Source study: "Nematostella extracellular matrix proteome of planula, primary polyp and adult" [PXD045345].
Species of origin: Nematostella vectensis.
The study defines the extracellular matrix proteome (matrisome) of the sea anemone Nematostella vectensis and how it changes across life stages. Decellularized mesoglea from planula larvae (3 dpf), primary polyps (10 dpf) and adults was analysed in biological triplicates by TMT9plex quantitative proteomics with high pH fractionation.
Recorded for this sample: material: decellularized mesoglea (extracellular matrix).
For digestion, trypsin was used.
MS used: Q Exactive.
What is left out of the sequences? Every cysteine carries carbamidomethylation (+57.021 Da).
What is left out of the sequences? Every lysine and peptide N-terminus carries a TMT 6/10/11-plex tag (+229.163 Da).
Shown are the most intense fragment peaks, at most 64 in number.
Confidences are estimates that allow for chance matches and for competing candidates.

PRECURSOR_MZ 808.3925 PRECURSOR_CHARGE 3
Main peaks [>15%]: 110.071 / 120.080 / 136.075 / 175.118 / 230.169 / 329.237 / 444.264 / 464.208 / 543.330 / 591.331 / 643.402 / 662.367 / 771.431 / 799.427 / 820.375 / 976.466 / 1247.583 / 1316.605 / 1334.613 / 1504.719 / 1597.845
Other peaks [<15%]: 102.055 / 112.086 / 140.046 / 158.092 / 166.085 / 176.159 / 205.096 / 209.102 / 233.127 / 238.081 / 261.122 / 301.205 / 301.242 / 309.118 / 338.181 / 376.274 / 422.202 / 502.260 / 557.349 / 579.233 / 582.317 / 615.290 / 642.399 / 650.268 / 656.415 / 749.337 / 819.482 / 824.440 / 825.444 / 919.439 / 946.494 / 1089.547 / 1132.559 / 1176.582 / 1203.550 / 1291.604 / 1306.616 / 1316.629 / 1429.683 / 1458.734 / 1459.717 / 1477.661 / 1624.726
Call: VFDAHFGEDSLGVAVADSSDR
Confidence: confident
Modifications: only the fixed ones; Elemental formula: C102[13C]4H160N27[15N]O37; Monoisotopic mass: 2422.1604 Da; Intensity explained: 70%; Cleavages seen: 17 of 20; Protein: CARD domain-containing protein (NEMVEDRAFT_v1g160179, A7RLM8)
Annotated peaks:
102.055,imm E
110.071,imm H
112.086,imm R-NH3
120.080,imm F
158.092,y1-NH3
175.118,y1
205.096,FG internal
209.102,AH internal
230.169,whole tag
301.242,a1
329.237,b1
464.208,y4
502.260,b7^2
579.233,y5
591.331,b3
615.290,b9-H2O^2
650.268,y6
662.367,b4
749.337,y7
771.431,a5
799.427,b5
820.375,y8
919.439,y9
946.494,b6
976.466,y10
1089.547,y11
1132.559,b8
1176.582,y12
1247.583,b9
1291.604,y13
1306.616,a10
1316.605,b10-H2O
1334.613,b10
1429.683,b11-H2O
1477.661,y15
1504.719,b12
1624.726,y16